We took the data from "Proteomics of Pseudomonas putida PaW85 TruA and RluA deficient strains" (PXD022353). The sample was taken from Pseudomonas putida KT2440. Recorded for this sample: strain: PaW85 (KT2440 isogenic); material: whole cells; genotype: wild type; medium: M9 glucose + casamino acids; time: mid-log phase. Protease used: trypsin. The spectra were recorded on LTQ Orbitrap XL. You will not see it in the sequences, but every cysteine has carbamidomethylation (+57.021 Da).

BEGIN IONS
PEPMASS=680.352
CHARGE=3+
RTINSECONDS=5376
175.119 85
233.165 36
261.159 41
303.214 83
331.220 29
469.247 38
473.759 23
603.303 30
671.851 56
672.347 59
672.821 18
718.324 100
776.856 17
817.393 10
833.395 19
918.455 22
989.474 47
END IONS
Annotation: 175.119 (y1) | 603.303 (y5) | 718.324 (y6) | 817.393 (y7) | 918.455 (y8) | 989.474 (y9) | 469.247 (b8 2+)
Candidates:
  FGPQKHEIIATVN[Deamidated]SFHGR 90%
Mods: deamidation on N13
Elemental formula: C92H139N27O26
Intensity explained: 47%
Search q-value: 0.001
From protein: Acetylornithine aminotransferase (argD, P59319)
Location: 127-144
Protein's organism: Pseudomonas putida
Observed mass: 2038.034 Da
Order taken from the database: F1-I8, S14-G17